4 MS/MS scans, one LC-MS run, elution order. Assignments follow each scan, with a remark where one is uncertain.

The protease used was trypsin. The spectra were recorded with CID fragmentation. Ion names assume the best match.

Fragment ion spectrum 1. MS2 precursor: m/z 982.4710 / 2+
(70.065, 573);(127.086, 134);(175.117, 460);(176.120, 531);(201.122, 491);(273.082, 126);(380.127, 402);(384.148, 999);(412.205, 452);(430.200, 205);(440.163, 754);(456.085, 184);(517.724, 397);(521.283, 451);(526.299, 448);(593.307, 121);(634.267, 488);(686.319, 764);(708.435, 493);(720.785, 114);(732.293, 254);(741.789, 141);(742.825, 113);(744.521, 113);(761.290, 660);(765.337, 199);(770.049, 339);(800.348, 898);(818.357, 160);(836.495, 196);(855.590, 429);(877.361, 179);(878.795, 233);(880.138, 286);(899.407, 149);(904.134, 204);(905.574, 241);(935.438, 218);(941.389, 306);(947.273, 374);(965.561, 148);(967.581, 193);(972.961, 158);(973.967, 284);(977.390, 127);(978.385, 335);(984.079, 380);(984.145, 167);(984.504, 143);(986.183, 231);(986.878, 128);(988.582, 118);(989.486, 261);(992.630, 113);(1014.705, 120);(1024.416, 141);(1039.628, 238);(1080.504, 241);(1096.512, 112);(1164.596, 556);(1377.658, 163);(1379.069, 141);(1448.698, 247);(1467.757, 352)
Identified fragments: 175.12 is y1, 1164.60 is y10, 430.20 is b4, 800.35 is b8, 899.41 is b9, 70.07 is immonium P
Candidate: SERGSAPDVPMQNYGSLR - uncertain

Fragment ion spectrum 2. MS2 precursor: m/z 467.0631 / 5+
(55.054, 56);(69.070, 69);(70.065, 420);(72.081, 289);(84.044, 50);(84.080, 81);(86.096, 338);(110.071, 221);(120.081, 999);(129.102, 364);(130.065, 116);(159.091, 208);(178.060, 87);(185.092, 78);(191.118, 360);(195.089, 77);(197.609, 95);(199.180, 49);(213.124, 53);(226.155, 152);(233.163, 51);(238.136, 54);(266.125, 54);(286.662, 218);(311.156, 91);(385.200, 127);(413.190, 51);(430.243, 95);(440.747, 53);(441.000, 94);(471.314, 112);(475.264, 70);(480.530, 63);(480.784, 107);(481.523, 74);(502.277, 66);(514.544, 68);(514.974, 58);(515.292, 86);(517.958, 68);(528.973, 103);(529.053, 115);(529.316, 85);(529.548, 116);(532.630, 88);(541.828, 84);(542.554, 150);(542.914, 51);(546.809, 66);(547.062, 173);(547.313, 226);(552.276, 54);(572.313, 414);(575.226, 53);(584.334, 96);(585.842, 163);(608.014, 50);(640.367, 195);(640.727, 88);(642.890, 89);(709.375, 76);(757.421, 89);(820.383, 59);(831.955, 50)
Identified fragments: 475.26 is y4, 238.14 is y4++, 572.31 is y5, 286.66 is y5++, 584.33 is y15+++, 608.01 is y16+++, 640.37 is y17+++, 413.19 is b4, 831.96 is y14-NH3++, 709.38 is b13-H2O++, 191.12 is a2, 385.20 is a4, 185.09 is int. PS, 195.09 is int. GH, 226.16 is int. PK, 266.13 is int. AGH, 70.07 is immonium P, 72.08 is immonium V, 84.04 is immonium E-H2O, 84.08 is immonium K-NH3, 86.10 is immonium L/I, 110.07 is immonium H, 120.08 is immonium F, 159.09 is immonium W
Candidate: FAGHPAAQVKLEWPKVPSNVR - probable
Mods: none; Error: +6.1 ppm; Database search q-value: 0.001

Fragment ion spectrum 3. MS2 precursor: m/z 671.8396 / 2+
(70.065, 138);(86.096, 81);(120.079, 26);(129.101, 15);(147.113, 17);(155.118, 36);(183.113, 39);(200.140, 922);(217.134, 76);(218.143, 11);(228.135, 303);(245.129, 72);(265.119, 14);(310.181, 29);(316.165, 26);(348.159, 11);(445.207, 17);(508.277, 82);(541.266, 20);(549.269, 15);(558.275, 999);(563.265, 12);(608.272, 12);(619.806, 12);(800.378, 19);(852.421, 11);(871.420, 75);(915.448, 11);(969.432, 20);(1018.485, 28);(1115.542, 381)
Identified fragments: 147.11 is y1, 508.28 is y4, 800.38 is y6, 871.42 is y7, 1018.49 is y8, 1115.54 is y9, 558.28 is y9++, 228.14 is b2, 129.10 is y1-H2O, 549.27 is y9-H2O++, 200.14 is a2, 217.13 is int. PF-CO, 245.13 is int. PF, 265.12 is int. TY, 316.17 is int. PFA, 445.21 is int. PFAE, 608.27 is int. PFAEY, 70.07 is immonium P, 86.10 is immonium L/I, 120.08 is immonium F
Candidate: NIPFAEYPTYK - secure
Mods: none; Error: +3.1 ppm; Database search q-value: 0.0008

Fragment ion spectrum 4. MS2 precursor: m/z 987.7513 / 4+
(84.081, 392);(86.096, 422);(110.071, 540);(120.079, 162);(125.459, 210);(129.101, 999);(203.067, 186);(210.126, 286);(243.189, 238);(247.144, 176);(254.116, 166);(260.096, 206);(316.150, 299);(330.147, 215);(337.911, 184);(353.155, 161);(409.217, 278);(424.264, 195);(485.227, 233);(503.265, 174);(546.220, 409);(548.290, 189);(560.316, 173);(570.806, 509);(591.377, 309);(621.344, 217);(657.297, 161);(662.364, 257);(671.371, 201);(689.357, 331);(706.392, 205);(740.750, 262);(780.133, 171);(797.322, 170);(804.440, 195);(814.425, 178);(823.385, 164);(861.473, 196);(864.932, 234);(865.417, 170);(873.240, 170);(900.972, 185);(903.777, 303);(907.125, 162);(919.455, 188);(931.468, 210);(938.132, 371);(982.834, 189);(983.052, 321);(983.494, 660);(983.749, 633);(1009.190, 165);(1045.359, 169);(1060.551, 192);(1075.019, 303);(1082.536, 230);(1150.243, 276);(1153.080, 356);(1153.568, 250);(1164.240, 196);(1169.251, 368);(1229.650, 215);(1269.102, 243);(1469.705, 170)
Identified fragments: 689.36 is y6, 409.22 is y7++, 1229.65 is y11, 1075.02 is y18++, 1153.08 is y20++, 1269.10 is y22++, 203.07 is b2, 316.15 is b3, 570.81 is b10++, 706.39 is b13++, 907.13 is b24+++, 662.36 is b12-NH3++, 983.49 is precursor-NH3++++, 84.08 is immonium K-NH3, 86.10 is immonium L/I, 110.07 is immonium H, 120.08 is immonium F, 983.75 is precursor-NH3++++ iso1
Candidate: SDLKPSLYVHTVATMGVNTEYFQHAVEIQGEVQTR - probable
Mods: none; Error: +6.0 ppm; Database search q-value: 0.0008